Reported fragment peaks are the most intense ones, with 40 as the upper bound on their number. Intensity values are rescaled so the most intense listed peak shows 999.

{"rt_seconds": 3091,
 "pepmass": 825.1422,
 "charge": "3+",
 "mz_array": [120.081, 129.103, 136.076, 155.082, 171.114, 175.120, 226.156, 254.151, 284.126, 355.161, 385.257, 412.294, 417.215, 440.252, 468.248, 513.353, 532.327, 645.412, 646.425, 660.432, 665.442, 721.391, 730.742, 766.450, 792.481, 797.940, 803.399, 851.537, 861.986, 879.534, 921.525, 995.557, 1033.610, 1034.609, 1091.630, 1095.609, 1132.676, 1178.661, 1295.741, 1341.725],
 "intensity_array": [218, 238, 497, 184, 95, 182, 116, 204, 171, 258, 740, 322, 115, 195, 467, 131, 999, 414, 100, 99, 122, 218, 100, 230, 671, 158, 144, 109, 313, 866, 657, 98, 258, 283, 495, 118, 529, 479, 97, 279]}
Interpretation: KLGIPGEALPGVYSGLEFLFPIR, 0.99
Calculated monoisotopic mass: 2472.3781 Da
Mass error: +10.8 ppm
Taxon: Nitratidesulfovibrio vulgaris
Precursor neutral mass: 2472.405 Da
Peak annotations:
| m/z | ion |
|---|---|
| 120.081 | immonium F |
| 136.076 | immonium Y |
| 155.082 | int(PG) |
| 171.114 | int(LG) |
| 175.120 | y1 |
| 254.151 | int(PGV) |
| 284.126 | int(PGE) |
| 355.161 | int(PGEA) |
| 385.257 | y3 |
| 412.294 | b4 |
| 417.215 | int(PGVY) |
| 468.248 | int(PGEAL) |
| 532.327 | y4 |
| 645.412 | y5 |
| 766.450 | b8 |
| 792.481 | y6 |
| 797.940 | y14 2+ |
| 851.537 | a9 |
| 879.534 | b9 |
| 921.525 | y7 |
| 1033.610 | b11 |
| 1034.609 | y8 |
| 1091.630 | y9 |
| 1132.676 | b12 |
| 1178.661 | y10 |
| 1295.741 | b13 |
| 1341.725 | y11 |

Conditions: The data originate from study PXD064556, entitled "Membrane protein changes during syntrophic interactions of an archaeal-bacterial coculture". Species listed for the study: Nitratidesulfovibrio vulgaris str. Hildenborough and Methanococcus maripaludis S2. Sample details: material: whole cells; medium: CCMA medium, anaerobic, 37 °C; time: stationary phase. The protease used was trypsin. Setup: Orbitrap Exploris 480, HCD.